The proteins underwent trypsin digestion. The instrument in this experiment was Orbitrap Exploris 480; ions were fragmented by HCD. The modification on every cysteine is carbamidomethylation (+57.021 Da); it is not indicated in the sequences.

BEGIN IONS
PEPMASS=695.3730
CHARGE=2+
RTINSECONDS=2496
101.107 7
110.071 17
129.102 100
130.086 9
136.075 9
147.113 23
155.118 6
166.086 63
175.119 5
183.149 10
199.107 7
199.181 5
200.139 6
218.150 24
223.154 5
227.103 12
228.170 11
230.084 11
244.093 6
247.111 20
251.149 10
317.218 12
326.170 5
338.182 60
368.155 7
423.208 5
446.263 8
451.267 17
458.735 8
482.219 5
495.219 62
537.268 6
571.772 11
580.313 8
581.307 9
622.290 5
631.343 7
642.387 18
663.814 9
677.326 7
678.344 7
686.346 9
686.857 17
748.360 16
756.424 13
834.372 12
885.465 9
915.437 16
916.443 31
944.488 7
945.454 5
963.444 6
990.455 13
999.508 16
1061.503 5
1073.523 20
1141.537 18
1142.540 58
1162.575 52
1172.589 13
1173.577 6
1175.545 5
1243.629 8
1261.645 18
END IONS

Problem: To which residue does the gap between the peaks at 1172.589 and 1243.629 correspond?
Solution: Spacing 71.040 -> alanine (A), residue mass 71.037.

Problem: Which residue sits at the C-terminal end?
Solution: K = lysine.

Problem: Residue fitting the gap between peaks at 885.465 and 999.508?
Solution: Gap of 114.043 observed, consistent with residue mass 114.043 for asparagine (N).

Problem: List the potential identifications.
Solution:
#1 KVYNENPVEVAK (confidence 99%)

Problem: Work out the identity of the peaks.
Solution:
a(1): 101.107
y(1)-18: 129.102
y(1)-17: 130.086
immonium Y: 136.075
y(1): 147.113
y(2)-18: 200.139
y(2): 218.150
b(2): 228.170
y(3): 317.218
internal PVE: 326.170
b(7)(2+): 423.208
y(4): 446.263
b(9)(2+): 537.268
y(6): 642.387
parent-17(2+): 686.857
b(6): 748.360
y(7): 756.424
y(8): 885.465
b(8): 944.488
y(9): 999.508
b(9): 1073.523
y(10): 1162.575
b(10): 1172.589
b(11): 1243.629
y(11): 1261.645

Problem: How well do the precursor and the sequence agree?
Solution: Calculated m/z 695.3723 implies an error of +1.1 ppm.

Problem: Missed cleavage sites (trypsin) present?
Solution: The number of missed sites is 1: after K1.